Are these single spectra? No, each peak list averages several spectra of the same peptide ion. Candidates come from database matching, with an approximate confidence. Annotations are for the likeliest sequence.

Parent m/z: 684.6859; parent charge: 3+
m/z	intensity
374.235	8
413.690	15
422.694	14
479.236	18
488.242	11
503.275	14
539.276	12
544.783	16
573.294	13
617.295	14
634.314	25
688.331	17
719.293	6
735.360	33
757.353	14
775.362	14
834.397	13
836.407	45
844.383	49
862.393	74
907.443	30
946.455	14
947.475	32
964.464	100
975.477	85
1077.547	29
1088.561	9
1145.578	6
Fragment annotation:
y3	374.235
y4	503.275
y5	634.314
y6	735.360
y7	836.407
y8	907.443
y9	964.464
y10	1077.547
y10++	539.276
b5	617.295
b6	688.331
b7	775.362
b8	862.393
b9	975.477
b9++	488.242
b10	1088.561
b10++	544.783
b11	1145.578
b11++	573.294
y9-H2O	946.455
b7-H2O	757.353
b8-H2O	844.383
b8-H2O++	422.694
b9-H2O++	479.236
a8	834.397
a9	947.475
Proposed peptide: DRPFTASSIIGATTMEQVK (confidence 99%)
Explained intensity: 97%

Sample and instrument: The sample comes from Zea mays. Ion dissociation was performed by CID.